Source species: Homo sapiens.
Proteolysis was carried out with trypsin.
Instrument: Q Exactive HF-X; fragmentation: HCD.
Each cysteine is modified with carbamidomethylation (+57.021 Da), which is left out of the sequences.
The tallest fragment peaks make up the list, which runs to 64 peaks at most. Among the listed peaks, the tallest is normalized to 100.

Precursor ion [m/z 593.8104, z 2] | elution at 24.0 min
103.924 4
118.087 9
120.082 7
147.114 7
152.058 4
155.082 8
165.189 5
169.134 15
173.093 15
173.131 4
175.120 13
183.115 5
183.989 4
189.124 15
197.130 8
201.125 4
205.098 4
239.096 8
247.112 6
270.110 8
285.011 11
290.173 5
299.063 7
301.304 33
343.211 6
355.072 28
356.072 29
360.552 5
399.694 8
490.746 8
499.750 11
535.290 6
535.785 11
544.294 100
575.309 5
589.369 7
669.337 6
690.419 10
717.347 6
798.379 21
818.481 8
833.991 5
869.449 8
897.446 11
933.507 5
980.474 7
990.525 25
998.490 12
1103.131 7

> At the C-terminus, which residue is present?
V, valine.

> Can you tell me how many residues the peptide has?
Its length is 11 residues.

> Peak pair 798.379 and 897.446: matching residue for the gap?
The spacing comes out at 99.067. That corresponds to valine (V), residue mass 99.068.

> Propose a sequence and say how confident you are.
{"SVRPNDEVTAV": "99%"}

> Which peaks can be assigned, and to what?
118.087: y1+
189.124: y2+
290.173: y3+
343.211: b3+
399.694: b7++
490.746: b9-H2O++
499.750: b9++
669.337: b6+
798.379: b7+
869.449: a8+
897.446: b8+
980.474: b9-H2O+
998.490: b9+

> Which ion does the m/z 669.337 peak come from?
The m/z 669.337 peak is b6+, meaning the first 6 residues (SVRPND), charge 1+.

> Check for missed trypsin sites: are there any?
Zero.